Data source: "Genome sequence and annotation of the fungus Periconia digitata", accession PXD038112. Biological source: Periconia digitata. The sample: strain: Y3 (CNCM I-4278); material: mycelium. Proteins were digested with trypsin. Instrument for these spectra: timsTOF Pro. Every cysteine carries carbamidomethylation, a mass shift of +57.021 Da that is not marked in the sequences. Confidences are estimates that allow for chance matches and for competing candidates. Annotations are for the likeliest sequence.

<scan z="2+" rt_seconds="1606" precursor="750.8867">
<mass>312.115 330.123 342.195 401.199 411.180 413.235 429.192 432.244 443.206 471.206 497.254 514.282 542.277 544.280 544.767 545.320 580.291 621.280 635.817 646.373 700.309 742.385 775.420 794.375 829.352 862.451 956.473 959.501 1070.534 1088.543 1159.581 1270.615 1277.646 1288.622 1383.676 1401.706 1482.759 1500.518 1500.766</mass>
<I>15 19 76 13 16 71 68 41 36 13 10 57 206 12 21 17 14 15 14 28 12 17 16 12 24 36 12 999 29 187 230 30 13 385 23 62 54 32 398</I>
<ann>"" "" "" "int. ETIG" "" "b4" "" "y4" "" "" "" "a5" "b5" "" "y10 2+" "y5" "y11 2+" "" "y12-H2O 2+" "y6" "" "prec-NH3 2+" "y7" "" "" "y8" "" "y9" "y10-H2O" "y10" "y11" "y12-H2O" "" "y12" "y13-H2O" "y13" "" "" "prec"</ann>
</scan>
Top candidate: VIEAEPSETIGDLK 0.99
Mods: none
Chemical formula: C65H109N15O25
Theoretical neutral mass: 1499.7719 Da
Bond coverage: 10 of 13
Protein: UV excision repair protein RAD23 (PDIGIT_LOCUS3976, A0A9W4U8V3)
Taxon: Periconia digitata
Measured neutral mass: 1499.759 Da
Cleavage: one end was not made by the enzyme